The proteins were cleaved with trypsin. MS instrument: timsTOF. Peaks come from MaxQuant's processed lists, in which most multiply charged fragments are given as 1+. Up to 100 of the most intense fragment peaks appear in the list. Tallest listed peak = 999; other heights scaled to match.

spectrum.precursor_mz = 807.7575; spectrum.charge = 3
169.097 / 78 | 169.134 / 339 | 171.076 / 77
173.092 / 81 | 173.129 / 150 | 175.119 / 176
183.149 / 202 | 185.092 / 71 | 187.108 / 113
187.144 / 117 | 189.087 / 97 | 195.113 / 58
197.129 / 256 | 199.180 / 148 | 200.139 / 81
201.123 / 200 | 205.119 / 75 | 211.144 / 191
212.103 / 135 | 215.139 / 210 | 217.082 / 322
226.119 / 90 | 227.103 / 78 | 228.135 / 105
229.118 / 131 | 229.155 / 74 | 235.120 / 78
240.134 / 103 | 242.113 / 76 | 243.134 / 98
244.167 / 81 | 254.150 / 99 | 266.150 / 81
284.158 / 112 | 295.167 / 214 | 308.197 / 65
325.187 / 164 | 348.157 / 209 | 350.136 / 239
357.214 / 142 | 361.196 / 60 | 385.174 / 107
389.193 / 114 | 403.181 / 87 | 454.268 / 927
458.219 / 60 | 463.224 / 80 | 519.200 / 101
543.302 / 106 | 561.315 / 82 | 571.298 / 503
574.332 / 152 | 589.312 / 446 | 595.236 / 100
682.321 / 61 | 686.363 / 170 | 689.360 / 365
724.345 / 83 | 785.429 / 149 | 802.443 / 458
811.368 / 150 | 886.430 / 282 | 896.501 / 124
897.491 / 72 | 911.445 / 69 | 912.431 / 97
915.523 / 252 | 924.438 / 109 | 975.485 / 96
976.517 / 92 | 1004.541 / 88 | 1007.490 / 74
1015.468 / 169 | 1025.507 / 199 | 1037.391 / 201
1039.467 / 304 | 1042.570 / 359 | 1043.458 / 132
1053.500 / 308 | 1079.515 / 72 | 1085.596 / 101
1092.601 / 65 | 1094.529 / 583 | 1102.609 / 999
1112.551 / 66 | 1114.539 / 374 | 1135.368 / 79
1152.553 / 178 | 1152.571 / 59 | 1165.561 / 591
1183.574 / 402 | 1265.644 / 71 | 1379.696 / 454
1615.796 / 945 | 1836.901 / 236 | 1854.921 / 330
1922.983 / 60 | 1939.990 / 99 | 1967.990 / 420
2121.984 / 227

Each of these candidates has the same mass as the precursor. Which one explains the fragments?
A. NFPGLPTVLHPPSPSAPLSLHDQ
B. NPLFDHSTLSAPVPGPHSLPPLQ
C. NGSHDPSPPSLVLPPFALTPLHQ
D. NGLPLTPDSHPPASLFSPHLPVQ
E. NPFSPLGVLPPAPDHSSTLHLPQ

(B)
b and y ion matches: 0 for A, 14 for B, 0 for C, 0 for D and 2 for E.

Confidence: 0.99
Fragment annotation: b2 = 212.103 | y2-17 = 243.134 | internal VPG = 254.150 | internal LPP = 308.197 | b3 = 325.187 | y3 = 357.214 | internal PGPH = 389.193 | y4 = 454.268 | internal PGPHSL = 589.312 | b6 = 724.345 | b7 = 811.368 | b8 = 912.431 | b19-18^2 = 975.485 | b9-18 = 1007.490 | b9 = 1025.507 | y10 = 1042.570 | b10-18 = 1094.529 | b10 = 1112.551 | b11-18 = 1165.561 | b11 = 1183.574 | b13 = 1379.696 | b18-18 = 1836.901 | b18 = 1854.921 | b19 = 1967.990